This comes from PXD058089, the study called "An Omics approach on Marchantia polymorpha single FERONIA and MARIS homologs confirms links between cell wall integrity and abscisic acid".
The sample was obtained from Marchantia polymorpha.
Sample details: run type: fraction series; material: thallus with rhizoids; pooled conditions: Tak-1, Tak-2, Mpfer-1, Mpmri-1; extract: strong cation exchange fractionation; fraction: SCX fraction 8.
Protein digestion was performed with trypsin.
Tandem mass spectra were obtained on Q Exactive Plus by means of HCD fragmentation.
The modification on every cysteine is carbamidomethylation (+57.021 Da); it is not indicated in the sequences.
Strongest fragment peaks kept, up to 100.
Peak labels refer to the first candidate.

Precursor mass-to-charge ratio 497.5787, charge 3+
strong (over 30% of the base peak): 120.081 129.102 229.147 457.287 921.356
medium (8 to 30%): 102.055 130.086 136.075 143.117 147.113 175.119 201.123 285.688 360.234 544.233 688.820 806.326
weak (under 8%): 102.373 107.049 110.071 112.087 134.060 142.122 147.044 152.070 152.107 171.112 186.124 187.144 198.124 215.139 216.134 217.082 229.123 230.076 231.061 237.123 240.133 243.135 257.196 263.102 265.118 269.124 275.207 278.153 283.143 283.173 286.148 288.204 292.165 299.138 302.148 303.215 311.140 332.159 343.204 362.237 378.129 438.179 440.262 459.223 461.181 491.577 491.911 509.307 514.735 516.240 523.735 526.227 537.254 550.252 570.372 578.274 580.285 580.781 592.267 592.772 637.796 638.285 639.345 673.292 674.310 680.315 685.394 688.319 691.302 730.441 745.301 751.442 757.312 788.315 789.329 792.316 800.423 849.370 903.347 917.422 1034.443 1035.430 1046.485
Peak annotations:
a1: 102.06
immonium R-17: 112.09
immonium F: 120.08
y1: 175.12
GK internal: 186.12
y4^2: 229.15
DD internal: 231.06
FD internal: 263.10
b2-17: 269.12
PGK internal: 283.17
y5^2: 285.69
b2: 286.15
y2: 303.22
y6^2: 343.20
y3: 360.23
FDD internal: 378.13
y4-17: 440.26
y4: 457.29
b7^2: 461.18
precursor-18^3: 491.58
precursor-18^3 isotope: 491.91
a4: 516.24
b4-18: 526.23
b4: 544.23
y5: 570.37
b5-18: 673.29
y6: 685.39
b5: 691.30
b6-18: 788.32
y7: 800.42
b6: 806.33
b7-18: 903.35
b7: 921.36
b8: 1034.44
Putative peptide: EREEFDDLPGKR 99%
Molecular formula: C63H99N19O23 | Intensity explained: 58% | Cleavages seen: 9 of 11 | From protein: Uncharacterized protein (AXG93_2584s1480, A0A176VGN8) | Position in protein: 1066-1077 | Organism: Marchantia polymorpha | Stretches of unproven order: E1-R2